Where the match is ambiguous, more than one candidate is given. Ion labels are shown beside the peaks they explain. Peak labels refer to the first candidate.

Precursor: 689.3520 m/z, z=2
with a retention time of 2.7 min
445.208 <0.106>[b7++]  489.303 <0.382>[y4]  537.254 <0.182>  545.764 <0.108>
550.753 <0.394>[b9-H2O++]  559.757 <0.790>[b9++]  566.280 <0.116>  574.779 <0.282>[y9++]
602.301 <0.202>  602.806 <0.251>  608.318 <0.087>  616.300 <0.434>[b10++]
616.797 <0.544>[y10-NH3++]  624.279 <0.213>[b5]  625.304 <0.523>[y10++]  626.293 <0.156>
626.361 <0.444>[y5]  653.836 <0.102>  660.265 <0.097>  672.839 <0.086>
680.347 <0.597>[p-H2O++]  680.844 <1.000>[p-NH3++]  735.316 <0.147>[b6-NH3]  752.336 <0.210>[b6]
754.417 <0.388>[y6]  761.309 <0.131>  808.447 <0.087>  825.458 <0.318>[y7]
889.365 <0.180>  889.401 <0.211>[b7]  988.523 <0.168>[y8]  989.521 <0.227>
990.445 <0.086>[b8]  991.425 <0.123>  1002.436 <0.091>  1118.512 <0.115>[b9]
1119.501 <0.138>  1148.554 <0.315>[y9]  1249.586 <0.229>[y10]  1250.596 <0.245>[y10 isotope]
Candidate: KTC(cam)YAQHTQIK
Certainty: very strong, 99%
Could also be: none
Modified residues: carbamidomethylation on C3
Formula: C59H96N18O18S
Calculated mass: 1376.6871 Da
Precursor mass error: +1.7 ppm
Share of listed intensity explained: 78%
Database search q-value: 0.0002
Protein match: Small ribosomal subunit protein eS1 (BJG266_LOCUS2917, A0A814ETJ6)
Protein positions: 154-164
Precursor neutral mass: 1376.689 Da

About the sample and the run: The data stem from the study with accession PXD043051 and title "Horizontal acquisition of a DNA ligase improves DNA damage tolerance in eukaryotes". The sample originates from Adineta vaga. Conditions of this sample: material: whole animal soluble protein extract. The proteins were cleaved with trypsin. The instrument was timsTOF Pro.